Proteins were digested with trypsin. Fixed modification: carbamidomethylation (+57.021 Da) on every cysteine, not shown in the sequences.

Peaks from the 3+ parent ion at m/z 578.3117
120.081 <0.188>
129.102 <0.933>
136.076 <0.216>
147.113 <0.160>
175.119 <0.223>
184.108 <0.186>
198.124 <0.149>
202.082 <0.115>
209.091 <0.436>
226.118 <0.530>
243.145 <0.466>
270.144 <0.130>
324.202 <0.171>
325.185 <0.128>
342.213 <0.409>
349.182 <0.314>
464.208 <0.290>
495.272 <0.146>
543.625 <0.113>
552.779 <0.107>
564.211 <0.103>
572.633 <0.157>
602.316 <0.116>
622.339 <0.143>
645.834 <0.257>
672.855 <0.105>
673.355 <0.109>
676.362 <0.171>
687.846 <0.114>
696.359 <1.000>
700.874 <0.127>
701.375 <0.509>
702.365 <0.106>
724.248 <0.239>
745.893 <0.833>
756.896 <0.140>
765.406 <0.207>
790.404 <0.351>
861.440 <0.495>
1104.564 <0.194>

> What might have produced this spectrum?
NKVTSVDKANVLDSSR (99%)

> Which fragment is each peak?
175.119 [y1]; 349.182 [y3]; 464.208 [y4]; 676.362 [y6]; 790.404 [y7]; 861.440 [y8]; 495.272 [y9(2+)]; 1104.564 [y10]; 552.779 [y10(2+)]; 602.316 [y11(2+)]; 645.834 [y12(2+)]; 696.359 [y13(2+)]; 745.893 [y14(2+)]; 243.145 [b2]; 342.213 [b3]; 687.846 [y13-NH3(2+)]; 226.118 [b2-NH3]; 324.202 [b3-H2O]; 325.185 [b3-NH3]; 572.633 [precursor-NH3(3+)]

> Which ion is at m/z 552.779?
m/z 552.779 = y10(2+); the last 10 residues (DKANVLDSSR), charge 2+.

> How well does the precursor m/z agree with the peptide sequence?
Calculated m/z 578.3111 implies an error of +1.0 ppm.